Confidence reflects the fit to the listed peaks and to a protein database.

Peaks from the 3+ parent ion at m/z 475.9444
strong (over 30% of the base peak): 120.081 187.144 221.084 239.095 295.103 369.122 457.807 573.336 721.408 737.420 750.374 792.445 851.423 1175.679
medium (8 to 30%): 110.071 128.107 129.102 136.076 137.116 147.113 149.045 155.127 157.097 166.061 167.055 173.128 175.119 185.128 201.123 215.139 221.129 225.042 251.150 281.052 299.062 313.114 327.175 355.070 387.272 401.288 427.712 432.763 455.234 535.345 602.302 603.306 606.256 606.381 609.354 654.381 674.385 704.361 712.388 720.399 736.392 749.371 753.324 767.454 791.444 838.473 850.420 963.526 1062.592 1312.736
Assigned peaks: [(155.127, "y1 +K(+8)"), (712.388, "y6"), (963.526, "y8 +DK(+8)"), (1062.592, "y9 +V"), (1175.679, "y10 +L"), (1312.736, "y11 +H"), (251.150, "b2 +IH"), (137.116, "y1-H2O"), (110.071, "immonium H")]
Likeliest peptide: IHLVDK(+8)WNGLSK(+8) (prob. 60%)
Observed mass: 1424.811 Da

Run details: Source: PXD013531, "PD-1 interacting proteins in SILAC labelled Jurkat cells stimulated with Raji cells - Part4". The sample originates from Homo sapiens. Sample details: strain: Jurkat T cells with heavy-labelled Raji B cells; material: PD-1-OST affinity-purified complexes from cell lysate; extract: Strep-Tactin affinity purification. Protease used: trypsin. Recorded on Orbitrap Fusion Lumos. Where isotope peaks gave a fragment's charge, it was converted to its singly charged m/z.